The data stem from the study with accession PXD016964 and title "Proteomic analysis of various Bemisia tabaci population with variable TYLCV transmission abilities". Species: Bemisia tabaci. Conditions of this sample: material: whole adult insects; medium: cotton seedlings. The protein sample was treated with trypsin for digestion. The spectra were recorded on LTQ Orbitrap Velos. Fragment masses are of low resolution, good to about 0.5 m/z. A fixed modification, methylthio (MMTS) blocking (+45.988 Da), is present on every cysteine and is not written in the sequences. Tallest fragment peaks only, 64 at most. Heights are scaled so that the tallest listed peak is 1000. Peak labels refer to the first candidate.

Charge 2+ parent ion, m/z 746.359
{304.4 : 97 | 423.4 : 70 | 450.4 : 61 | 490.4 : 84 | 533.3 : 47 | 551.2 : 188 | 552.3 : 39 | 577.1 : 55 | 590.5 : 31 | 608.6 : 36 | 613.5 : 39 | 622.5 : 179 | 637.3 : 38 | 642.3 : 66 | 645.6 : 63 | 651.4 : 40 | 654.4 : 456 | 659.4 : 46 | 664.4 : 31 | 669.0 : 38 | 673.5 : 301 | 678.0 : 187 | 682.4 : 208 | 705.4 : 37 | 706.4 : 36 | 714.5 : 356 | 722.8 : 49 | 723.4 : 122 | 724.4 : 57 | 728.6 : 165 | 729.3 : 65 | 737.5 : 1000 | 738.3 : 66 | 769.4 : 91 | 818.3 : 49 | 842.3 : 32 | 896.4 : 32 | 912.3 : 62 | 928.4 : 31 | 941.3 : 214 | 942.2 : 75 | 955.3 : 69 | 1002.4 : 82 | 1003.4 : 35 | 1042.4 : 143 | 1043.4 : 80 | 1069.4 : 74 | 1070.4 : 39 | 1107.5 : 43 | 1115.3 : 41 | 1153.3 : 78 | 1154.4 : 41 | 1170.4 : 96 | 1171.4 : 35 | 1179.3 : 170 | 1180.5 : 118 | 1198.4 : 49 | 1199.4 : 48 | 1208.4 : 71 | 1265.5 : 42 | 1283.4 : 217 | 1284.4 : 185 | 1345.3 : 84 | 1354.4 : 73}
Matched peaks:
490.4	y4+
912.3	y8+
1179.3	y11+ +PVA
654.4	y12++ +K
651.4	b7+
1002.4	b10+ +CAM
1198.4	b12+ +PV
1345.3	b13+ +M[Oxidation]
673.5	b13++
1170.4	a12+
737.5	precursor-H2O++
1003.4	b10+ isotope
Rank 1: SPKPVAACAMPVM[Oxidation]K (90%)
Modifications: oxidation on M13; Molecular formula: C63H110N16O17S4; Theoretical neutral mass: 1490.7118 Da; Cleavages seen: 7 of 13; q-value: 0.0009; From protein: NADH-ubiquinone oxidoreductase 75 kDa subunit, mitochondrial (BEMITA_LOCUS10417, A0A9P0AHB5); Residues: 86-99; Protein's organism: Bemisia tabaci; Observed mass: 1490.703 Da